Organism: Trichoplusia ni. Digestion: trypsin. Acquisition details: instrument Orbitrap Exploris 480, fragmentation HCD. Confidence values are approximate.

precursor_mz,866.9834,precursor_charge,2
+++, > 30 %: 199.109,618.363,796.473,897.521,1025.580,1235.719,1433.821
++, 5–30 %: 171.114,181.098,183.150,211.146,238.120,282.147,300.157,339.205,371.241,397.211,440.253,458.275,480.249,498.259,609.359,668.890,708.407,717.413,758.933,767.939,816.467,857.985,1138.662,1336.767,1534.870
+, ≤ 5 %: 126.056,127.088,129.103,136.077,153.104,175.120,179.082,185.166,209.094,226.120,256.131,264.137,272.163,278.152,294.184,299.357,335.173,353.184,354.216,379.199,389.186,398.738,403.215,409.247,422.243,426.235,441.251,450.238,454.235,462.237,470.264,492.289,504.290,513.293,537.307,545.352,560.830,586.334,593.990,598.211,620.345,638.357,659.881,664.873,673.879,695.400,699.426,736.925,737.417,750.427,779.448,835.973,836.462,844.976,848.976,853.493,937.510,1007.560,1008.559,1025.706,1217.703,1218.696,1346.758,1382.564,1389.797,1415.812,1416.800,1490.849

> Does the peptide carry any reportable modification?
Negative.

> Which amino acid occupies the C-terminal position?
R = arginine.

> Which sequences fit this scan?
TPTPTPLQTPLQSPVR
Posterior probability: 99%

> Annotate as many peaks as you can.
m/z 1235.719: y11
m/z 1433.821: y13
m/z 796.473: y7
m/z 199.109: b2
m/z 618.363: y11(2+)
m/z 897.521: y8
m/z 1025.580: y9
m/z 171.114: a2
m/z 717.413: y13(2+)
m/z 300.157: b3
m/z 1534.870: y14
m/z 758.933: y14-H2O(2+)
m/z 1336.767: y12
m/z 498.259: b5
m/z 767.939: y14(2+)
m/z 339.205: int PLQ
m/z 282.147: b3-H2O
m/z 1138.662: y10
m/z 857.985: p-H2O(2+)
m/z 181.098: b2-H2O
m/z 458.275: y4
m/z 440.253: int TPLQ
m/z 211.146: int PL
m/z 668.890: y12(2+)
m/z 816.467: y15(2+)
m/z 183.150: int PL-CO
m/z 397.211: b4
m/z 609.359: y11-H2O(2+)
m/z 480.249: b5-H2O
m/z 371.241: y3
m/z 175.120: y1
m/z 638.357: int PTPLQT
m/z 1008.559: y9-NH3
m/z 836.462: b8
m/z 586.334: y5
m/z 537.307: int PTPLQ
m/z 379.199: b4-H2O
m/z 659.881: y12-H2O(2+)
m/z 1218.696: y11-NH3
m/z 409.247: int PTPL
m/z 504.290: y9-H2O(2+)
m/z 779.448: y7-NH3
m/z 937.510: b9
m/z 1416.800: y13-NH3
m/z 441.251: y4-NH3
m/z 470.264: a5
m/z 1415.812: y13-H2O
m/z 272.163: a3
m/z 513.293: y9(2+)
m/z 1217.703: y11-H2O
m/z 426.235: int PLQS
m/z 560.830: y10-H2O(2+)
m/z 354.216: y3-NH3
m/z 699.426: y6

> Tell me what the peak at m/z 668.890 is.
m/z 668.890 is identified as y12(2+), representing the last 12 residues (TPLQTPLQSPVR), charge 2+.